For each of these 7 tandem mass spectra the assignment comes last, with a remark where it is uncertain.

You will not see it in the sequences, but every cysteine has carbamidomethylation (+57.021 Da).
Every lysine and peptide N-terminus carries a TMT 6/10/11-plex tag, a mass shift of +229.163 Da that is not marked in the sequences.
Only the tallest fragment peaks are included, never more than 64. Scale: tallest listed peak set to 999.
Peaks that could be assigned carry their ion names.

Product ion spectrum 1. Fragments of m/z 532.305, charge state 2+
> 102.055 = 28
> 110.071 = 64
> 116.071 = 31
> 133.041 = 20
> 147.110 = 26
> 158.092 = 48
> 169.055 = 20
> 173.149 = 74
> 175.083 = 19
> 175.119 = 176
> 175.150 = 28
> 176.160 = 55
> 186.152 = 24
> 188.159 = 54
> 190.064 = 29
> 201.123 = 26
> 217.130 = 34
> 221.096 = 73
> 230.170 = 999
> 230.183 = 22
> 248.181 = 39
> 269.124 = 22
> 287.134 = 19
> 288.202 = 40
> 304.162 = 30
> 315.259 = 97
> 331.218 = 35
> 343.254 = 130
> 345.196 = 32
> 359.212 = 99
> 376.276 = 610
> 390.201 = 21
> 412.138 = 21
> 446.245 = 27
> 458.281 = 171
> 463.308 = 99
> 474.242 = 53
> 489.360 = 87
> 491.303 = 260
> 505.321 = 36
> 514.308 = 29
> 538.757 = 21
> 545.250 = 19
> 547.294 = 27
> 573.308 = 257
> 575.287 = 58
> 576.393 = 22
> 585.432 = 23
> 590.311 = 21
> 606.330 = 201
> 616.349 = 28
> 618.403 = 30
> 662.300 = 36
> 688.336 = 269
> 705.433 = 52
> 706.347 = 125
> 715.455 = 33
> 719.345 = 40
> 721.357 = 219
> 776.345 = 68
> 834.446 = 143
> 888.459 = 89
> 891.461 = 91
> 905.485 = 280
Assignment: unidentified

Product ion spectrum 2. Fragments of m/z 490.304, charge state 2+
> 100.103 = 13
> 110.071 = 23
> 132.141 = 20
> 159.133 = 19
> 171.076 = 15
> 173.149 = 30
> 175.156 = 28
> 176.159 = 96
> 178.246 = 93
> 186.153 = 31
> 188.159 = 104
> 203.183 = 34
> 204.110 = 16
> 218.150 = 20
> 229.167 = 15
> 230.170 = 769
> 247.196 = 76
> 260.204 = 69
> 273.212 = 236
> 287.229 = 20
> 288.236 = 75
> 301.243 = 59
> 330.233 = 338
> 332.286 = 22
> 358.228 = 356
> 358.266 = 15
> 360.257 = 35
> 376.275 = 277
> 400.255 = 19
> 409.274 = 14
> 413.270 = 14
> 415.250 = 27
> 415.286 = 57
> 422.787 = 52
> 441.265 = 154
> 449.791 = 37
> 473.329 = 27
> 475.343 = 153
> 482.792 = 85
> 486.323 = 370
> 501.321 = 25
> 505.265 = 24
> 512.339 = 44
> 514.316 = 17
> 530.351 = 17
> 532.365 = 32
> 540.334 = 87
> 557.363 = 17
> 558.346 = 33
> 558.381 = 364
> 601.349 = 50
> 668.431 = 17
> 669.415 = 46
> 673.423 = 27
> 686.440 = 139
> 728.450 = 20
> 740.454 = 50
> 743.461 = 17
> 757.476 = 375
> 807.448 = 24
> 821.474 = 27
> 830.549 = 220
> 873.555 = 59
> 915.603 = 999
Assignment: no reliable match

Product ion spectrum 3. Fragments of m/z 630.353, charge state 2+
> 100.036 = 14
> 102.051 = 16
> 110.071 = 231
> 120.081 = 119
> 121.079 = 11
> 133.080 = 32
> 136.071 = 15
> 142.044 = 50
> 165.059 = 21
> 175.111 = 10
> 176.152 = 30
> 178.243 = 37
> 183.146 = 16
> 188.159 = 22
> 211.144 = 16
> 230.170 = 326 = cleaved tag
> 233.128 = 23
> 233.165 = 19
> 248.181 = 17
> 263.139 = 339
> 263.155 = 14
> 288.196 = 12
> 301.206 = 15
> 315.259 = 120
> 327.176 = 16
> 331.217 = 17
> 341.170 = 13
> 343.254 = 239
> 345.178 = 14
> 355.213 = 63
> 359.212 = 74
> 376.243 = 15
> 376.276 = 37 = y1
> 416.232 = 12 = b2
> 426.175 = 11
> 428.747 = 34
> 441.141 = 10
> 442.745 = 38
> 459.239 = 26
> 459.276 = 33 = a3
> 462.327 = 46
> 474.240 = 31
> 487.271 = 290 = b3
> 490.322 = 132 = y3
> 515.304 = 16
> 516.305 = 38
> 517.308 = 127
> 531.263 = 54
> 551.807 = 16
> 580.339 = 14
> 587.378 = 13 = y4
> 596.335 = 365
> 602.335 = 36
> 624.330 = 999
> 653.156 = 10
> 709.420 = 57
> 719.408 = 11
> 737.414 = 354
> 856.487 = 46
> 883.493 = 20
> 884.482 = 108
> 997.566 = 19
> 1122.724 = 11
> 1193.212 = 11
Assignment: GEAEGPGGK (40%); or another sequence or form (60%)

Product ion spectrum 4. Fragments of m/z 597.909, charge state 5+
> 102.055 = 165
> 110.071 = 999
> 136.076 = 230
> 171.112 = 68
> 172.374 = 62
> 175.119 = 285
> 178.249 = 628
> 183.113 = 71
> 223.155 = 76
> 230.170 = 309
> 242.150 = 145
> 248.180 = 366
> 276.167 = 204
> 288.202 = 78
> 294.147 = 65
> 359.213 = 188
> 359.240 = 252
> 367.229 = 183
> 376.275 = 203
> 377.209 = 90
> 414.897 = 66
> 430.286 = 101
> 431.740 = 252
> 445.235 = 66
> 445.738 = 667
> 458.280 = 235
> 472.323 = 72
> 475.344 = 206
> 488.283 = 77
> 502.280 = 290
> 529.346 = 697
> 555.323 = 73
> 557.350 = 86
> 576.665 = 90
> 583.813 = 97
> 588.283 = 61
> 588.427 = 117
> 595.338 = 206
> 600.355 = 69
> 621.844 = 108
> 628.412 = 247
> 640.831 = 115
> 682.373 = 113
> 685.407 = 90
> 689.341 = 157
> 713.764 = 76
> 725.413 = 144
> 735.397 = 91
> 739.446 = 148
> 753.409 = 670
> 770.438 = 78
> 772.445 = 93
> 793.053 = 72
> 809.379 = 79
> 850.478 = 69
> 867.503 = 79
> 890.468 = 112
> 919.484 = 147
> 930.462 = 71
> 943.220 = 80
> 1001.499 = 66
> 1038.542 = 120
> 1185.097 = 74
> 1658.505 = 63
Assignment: unidentified

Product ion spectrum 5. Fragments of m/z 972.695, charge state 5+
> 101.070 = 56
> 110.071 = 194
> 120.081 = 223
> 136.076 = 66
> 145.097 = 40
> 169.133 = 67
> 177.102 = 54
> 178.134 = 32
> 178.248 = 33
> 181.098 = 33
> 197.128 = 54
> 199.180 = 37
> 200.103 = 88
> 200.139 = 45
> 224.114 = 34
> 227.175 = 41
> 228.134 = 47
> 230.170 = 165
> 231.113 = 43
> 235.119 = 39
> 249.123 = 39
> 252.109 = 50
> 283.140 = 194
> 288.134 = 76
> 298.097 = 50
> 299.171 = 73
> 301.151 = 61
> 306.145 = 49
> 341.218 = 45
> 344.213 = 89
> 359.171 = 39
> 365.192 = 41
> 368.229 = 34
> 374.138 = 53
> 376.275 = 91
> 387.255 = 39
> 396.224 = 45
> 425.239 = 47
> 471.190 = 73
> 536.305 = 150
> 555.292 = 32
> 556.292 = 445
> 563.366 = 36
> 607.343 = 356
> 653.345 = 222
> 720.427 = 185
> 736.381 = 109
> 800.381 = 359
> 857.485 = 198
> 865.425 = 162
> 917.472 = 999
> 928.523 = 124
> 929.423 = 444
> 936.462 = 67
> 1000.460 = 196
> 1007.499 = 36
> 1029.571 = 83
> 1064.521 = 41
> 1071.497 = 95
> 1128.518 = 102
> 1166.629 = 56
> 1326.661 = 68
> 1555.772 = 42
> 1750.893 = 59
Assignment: unassigned

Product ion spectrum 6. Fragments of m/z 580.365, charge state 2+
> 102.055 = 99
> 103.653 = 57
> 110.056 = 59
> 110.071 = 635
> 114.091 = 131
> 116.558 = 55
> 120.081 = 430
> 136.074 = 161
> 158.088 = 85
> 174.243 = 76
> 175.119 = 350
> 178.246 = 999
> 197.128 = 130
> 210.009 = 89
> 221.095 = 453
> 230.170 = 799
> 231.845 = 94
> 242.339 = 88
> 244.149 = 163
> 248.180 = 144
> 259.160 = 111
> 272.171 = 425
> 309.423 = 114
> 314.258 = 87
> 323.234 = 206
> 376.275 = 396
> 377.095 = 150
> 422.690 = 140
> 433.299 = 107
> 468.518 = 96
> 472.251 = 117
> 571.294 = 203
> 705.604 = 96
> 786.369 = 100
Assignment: unidentified

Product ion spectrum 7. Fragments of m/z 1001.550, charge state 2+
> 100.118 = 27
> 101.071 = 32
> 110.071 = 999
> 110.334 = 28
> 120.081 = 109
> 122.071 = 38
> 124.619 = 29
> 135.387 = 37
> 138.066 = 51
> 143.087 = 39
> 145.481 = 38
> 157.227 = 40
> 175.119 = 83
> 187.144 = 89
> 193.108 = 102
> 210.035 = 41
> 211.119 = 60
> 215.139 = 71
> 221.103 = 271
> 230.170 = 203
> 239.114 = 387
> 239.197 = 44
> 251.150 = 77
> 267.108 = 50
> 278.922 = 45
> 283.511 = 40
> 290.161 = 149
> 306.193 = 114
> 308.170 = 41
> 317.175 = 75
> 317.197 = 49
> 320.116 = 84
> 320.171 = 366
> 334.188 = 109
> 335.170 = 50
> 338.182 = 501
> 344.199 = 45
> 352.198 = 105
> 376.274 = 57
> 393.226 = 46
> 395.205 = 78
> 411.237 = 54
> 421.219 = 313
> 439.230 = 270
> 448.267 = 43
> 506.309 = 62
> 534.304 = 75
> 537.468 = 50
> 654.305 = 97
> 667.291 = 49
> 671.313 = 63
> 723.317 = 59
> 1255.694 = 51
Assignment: unknown

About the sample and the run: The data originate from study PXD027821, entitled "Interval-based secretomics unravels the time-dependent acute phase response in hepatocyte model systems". The biological source of the sample is Homo sapiens. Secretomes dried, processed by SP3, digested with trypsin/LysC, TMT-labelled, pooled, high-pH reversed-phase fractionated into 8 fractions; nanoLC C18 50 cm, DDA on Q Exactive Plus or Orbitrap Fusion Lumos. The digestion used trypsin.